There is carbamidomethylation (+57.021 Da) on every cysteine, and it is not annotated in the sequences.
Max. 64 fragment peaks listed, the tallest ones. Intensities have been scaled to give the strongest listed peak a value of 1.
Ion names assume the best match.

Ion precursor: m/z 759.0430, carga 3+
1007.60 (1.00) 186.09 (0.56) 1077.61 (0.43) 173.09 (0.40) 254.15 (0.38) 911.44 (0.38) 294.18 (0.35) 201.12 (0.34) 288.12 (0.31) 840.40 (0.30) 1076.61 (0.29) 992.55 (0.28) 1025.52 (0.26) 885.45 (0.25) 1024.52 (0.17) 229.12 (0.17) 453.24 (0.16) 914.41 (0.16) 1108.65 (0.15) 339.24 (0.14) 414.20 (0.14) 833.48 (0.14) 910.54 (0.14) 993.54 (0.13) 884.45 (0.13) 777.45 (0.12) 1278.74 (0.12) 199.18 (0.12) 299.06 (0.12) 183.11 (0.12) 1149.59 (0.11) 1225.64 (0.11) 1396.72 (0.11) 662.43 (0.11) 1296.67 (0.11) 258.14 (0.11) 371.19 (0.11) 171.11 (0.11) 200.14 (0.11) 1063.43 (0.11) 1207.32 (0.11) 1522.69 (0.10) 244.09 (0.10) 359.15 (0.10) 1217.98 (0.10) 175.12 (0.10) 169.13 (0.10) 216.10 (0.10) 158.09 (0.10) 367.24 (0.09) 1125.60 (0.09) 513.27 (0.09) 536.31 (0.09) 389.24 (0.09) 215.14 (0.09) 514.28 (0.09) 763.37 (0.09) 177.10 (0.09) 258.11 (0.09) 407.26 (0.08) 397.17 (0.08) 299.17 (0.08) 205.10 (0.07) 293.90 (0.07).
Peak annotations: y2 = 294.18; y3 = 407.26; y6 = 662.43; y7 = 777.45; y7^2+ = 389.24; y10 = 992.55; y20^2+ = 1024.52; b4 = 414.20; b5 = 513.27; b4-17 = 397.17; b9-18 = 914.41; a2 = 200.14
Best hit: QVDAVMSNSFGFGGTN(deam)GVVIFK - 0.90
Mods: deamidation on N16
Backbone bonds with an ion: 8 of 21
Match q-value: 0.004

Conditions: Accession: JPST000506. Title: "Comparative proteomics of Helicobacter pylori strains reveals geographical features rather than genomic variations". The sample: organism: Helicobacter pylori. Digestion protease: trypsin.